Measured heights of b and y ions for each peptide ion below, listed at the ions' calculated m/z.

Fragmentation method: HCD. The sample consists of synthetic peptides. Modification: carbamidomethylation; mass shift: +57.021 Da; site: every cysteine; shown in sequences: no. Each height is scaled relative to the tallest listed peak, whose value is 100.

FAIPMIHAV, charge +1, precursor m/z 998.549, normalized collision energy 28
• 219.113 | 5 [b2]
• 326.182 | 68 [y3]
• 332.197 | 4 [b3]
• 429.250 | 4 [b4]
• 439.266 | 15 [y4]
• 560.290 | 30 [b5]
• 570.307 | 2 [y5]
• 667.360 | 100 [y6]
• 673.374 | 17 [b6]
• 780.444 | 9 [y7]
• 810.433 | 37 [b7]
• 851.481 | 1 [y8]
• 881.470 | 29 [b8]

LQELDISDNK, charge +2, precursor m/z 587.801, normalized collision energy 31
• 147.113 | 3 [y1]
• 242.150 | 62 [b2]
• 261.156 | 28 [y2]
• 371.193 | 24 [b3]
• 376.183 | 10 [y3]
• 402.709 | 1 [y7²⁺]
• 463.215 | 38 [y4]
• 484.277 | 2 [b4]
• 531.259 | 3 [y9²⁺]
• 576.299 | 26 [y5]
• 599.304 | 4 [b5]
• 691.326 | 34 [y6]
• 799.420 | 1 [b7]
• 804.410 | 36 [y7]
• 914.447 | 1 [b8]
• 933.452 | 100 [y8]
• 1061.511 | 5 [y9]

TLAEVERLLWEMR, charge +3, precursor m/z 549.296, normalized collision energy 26
• 175.119 | 1 [y1]
• 215.139 | 17 [b2]
• 286.176 | 2 [b3]
• 306.159 | 2 [y2]
• 311.144 | 1 [y4²⁺]
• 400.219 | 1 [b7²⁺]
• 502.279 | 1 [y7²⁺]
• 566.800 | 4 [y8²⁺]
• 616.334 | 8 [y9²⁺]
• 621.281 | 3 [y4]
• 680.856 | 15 [y10²⁺]
• 716.374 | 100 [y11²⁺]
• 772.916 | 5 [y12²⁺]